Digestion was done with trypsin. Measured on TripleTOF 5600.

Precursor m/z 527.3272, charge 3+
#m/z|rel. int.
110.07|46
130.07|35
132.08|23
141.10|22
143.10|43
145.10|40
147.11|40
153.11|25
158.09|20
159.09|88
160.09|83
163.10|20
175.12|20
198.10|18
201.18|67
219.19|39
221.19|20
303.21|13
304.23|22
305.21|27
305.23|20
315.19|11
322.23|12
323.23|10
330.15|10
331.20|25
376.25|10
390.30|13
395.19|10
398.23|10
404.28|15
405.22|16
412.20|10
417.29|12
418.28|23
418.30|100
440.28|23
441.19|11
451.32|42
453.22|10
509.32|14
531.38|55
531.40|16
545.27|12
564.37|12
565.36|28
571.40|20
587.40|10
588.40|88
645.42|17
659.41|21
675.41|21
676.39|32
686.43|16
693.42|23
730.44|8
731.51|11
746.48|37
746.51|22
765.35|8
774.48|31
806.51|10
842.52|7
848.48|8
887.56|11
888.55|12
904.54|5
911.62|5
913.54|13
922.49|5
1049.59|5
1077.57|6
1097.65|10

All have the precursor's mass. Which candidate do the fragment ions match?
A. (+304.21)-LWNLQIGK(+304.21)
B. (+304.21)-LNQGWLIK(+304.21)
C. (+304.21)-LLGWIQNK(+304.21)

(+304.21)-LLGWIQNK(+304.21), choice C. b and y ions that find a matching peak: 2 for A, 2 for B and 10 for C.

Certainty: confident, 99%
Peak annotations:
  159.09 immonium W
  305.21 cleaved tag
  390.30 a1
  418.30 b1
  451.32 y1
  531.38 b2
  565.36 y2
  588.40 b3
  675.41 y3-18
  676.39 y3-17
  693.42 y3
  774.48 b4
  806.51 y4
  887.56 b5
  1049.59 y6